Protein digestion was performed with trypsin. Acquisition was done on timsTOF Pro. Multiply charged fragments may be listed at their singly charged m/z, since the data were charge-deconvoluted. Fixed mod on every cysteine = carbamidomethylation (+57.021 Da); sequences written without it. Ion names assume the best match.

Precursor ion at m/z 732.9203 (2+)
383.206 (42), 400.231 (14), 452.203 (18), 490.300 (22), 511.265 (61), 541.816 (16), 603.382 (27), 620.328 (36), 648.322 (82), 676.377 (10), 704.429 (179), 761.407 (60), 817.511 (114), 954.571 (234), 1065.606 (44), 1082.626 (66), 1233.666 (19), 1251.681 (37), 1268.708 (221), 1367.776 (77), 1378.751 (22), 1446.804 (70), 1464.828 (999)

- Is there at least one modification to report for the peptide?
  No reportable modification.

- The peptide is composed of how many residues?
  It contains 12 residues.

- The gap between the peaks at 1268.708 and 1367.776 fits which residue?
  The spacing of 99.068 matches valine (V), whose residue mass is 99.068.

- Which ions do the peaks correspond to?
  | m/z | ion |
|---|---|
| 490.300 | y4 |
| 603.382 | y5 |
| 704.429 | y6 |
| 817.511 | y7 |
| 954.571 | y8 |
| 1082.626 | y9 |
| 541.816 | y9(2+) |
| 1268.708 | y10 |
| 1367.776 | y11 |
| 383.206 | b3 |
| 511.265 | b4 |
| 648.322 | b5 |
| 761.407 | b6 |
| 1065.606 | y9-NH3 |
| 1251.681 | y10-NH3 |
| 620.328 | a5 |
| 1464.828 | p |
| 452.203 | int. WQH |

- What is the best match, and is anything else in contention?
  PVWQHITLTTLR (confident)

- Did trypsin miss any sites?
  The peptide contains none.